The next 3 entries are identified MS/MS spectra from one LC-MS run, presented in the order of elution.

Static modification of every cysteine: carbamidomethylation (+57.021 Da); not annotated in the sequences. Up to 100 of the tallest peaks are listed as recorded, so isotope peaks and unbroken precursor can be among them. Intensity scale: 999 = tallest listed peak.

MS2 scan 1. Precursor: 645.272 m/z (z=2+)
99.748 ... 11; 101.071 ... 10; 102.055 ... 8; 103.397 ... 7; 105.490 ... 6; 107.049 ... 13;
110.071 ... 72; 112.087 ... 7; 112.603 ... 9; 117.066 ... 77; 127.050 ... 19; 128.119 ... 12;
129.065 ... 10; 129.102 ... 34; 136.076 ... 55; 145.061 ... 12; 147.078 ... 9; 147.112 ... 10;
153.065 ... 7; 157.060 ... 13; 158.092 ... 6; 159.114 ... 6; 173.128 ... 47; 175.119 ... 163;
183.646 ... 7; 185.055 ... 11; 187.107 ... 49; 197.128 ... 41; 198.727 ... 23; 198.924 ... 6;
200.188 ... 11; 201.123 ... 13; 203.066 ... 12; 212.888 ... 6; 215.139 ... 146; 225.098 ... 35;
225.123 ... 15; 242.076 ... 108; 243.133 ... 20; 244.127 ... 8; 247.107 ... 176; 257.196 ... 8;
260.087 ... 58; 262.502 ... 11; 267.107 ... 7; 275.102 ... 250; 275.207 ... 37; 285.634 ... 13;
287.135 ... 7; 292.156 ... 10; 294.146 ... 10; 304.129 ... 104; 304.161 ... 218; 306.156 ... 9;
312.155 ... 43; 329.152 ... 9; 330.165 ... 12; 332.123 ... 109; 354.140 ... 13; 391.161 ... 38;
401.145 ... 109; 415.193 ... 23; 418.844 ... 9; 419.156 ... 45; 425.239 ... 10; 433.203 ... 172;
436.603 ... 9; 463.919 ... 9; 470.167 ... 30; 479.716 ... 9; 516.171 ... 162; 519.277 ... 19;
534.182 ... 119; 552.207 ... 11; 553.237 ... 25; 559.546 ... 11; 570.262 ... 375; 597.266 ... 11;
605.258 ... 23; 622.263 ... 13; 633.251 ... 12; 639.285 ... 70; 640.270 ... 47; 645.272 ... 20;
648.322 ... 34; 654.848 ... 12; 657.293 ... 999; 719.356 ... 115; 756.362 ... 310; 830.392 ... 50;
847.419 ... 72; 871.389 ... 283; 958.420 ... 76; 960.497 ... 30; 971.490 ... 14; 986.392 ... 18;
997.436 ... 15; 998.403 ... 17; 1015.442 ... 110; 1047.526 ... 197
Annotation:
101.071 → imm Q
102.055 → imm E
110.071 → imm H
112.087 → imm R-NH3
117.066 → internal-GS-CO
127.050 → internal-GS-H2O
136.076 → imm Y
145.061 → internal-GS
158.092 → y1-NH3
159.114 → internal-VS-CO
175.119 → y1
185.055 → internal-SD-H2O
187.107 → internal-VS
203.066 → internal-SD
225.098 → internal-SH
242.076 → internal-GSD-H2O
247.107 → a2
260.087 → internal-GSD
267.107 → internal-HE
275.102 → b2
287.135 → y2-NH3
304.129 → a3
304.161 → y2
329.152 → y5^2
332.123 → b3
354.140 → internal-SHE
391.161 → a4
401.145 → b4-H2O
415.193 → y3-H2O
419.156 → b4
433.203 → y3
479.716 → y8^2
516.171 → b5-H2O
534.182 → b5
553.237 → y4-NH3
570.262 → y4
605.258 → a6
633.251 → b6
639.285 → y5-H2O
640.270 → y5-NH3
645.272 → precursor^2
657.293 → y5
756.362 → y6
871.389 → y7
958.420 → y8
986.392 → b9
997.436 → y9-H2O
1015.442 → y9
Peptide matches:
1. (-17.03)-QYGSDVSHEER - 0.99
Probably mixed in: EISLQAEEDKK (2+, m/z 645.33): y1 147.112, b2 243.133, y2 275.207, b3 330.165, y4 519.277, y5 648.322, y6 719.356, y7 847.419, y8 960.497, y9 1047.526

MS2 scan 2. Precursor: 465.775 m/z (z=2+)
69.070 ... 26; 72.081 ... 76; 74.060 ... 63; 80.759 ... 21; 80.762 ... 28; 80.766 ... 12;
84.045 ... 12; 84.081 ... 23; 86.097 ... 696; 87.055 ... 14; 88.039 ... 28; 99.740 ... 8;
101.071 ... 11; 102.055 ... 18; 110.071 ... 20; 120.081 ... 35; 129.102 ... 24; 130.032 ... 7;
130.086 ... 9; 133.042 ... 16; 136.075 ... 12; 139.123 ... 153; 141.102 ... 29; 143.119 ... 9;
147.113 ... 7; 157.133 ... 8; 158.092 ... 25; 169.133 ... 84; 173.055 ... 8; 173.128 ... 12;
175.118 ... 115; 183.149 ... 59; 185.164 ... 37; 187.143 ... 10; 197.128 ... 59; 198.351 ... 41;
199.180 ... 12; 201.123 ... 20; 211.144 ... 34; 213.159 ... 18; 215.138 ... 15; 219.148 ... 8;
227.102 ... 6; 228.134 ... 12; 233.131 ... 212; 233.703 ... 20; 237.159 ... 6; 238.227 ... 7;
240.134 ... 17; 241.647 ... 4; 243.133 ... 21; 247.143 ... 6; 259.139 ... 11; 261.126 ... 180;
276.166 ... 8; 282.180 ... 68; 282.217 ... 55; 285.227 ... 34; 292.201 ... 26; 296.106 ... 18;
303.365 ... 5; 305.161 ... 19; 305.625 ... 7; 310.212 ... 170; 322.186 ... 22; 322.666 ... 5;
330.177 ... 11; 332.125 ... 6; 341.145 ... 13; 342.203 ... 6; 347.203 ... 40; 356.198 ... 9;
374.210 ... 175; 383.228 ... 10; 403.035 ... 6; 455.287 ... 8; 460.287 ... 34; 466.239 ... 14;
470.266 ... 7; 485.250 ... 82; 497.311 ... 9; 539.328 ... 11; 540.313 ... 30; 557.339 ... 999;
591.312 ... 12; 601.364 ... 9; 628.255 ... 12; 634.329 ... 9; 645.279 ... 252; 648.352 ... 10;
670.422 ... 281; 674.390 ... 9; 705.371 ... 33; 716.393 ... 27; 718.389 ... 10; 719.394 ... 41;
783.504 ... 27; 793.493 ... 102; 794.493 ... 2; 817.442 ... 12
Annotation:
74.060 → imm T
86.097 → imm L/I
158.092 → y1-NH3
175.118 → y1
183.149 → internal-LP-CO
197.128 → b2-CH4SO
211.144 → internal-LP
233.131 → a2
259.139 → y2-NH3
261.126 → b2
276.166 → y2
282.180 → internal-PLA
310.212 → b3-CH4SO
330.177 → y3-NH3
347.203 → y3
356.198 → b3-H2O
374.210 → b3
383.228 → internal-PLAT
460.287 → y4
539.328 → y5-H2O
540.313 → y5-NH3
557.339 → y5
670.422 → y6
783.504 → y7
Peptide matches:
1. M(+15.99)LLPLATR - 0.99

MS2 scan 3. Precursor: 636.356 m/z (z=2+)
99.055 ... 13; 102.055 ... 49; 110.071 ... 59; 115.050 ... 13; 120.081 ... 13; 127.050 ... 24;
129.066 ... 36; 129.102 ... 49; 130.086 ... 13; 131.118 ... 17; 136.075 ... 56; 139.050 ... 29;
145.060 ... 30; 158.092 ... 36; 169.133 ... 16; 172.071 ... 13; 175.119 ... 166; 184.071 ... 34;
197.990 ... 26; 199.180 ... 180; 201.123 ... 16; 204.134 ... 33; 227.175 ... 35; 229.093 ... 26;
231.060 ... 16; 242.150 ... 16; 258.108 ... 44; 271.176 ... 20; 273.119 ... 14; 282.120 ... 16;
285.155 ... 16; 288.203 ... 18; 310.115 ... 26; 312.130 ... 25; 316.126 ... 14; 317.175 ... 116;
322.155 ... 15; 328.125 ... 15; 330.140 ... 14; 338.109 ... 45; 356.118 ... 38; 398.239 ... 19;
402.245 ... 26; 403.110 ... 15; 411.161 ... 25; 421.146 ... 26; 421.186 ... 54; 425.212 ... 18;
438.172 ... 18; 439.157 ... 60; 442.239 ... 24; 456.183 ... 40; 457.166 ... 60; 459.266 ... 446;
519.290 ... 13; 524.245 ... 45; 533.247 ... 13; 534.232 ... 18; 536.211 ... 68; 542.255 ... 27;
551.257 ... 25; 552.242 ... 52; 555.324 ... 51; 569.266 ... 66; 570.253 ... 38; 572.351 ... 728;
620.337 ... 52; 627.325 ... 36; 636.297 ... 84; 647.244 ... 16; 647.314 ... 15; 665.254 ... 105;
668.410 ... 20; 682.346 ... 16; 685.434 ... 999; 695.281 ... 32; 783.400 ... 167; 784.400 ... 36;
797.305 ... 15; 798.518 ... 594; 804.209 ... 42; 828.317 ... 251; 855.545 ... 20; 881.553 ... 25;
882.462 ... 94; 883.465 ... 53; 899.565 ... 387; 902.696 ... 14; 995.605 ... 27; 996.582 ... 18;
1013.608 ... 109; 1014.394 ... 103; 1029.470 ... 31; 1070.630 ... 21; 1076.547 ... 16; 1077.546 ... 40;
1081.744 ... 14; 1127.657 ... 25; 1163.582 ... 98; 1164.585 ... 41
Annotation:
115.050 → internal-GG
127.050 → b2-H2O
145.060 → b2
158.092 → y1-NH3
172.071 → internal-GN
175.119 → y1
184.071 → b3-H2O
199.180 → internal-LI-CO
227.175 → internal-LI
229.093 → internal-GGN
271.176 → y2-NH3
273.119 → internal-GNT
285.155 → internal-IGN
288.203 → y2
316.126 → internal-SGGN
330.140 → internal-GGNT
356.118 → b5-NH3
398.239 → internal-IIGN
402.245 → y3
442.239 → y4-NH3
456.183 → b6-H2O
457.166 → b6-NH3
459.266 → y4
555.324 → y5-NH3
569.266 → b7-H2O
570.253 → b7-NH3
572.351 → y5
668.410 → y6-NH3
682.346 → b8-H2O
685.434 → y6
798.518 → y7
881.553 → y8-H2O
899.565 → y8
995.605 → y9-H2O
996.582 → y9-NH3
1013.608 → y9
1070.630 → y10
1127.657 → y11
Peptide matches:
1. GSGGNTLIIGNLR - 0.99
Probably mixed in: AGEWYEDMDR (2+, m/z 636.25): b2 129.066, b3 258.108, y3 421.186, y4 536.211, y5 665.254, y6 828.317, y7 1014.394

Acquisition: Taxonomy: Schistosoma mansoni. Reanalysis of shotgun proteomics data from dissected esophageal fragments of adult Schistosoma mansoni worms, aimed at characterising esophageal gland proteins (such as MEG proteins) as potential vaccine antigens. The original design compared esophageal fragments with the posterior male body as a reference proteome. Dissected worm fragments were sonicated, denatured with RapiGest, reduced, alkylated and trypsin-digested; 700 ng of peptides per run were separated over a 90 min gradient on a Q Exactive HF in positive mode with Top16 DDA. Conditions of this sample: material: esophageal fragment of adult worm; time: adult, 45 days after mouse infection. The digestion used trypsin. The instrument in this experiment was Q Exactive HF.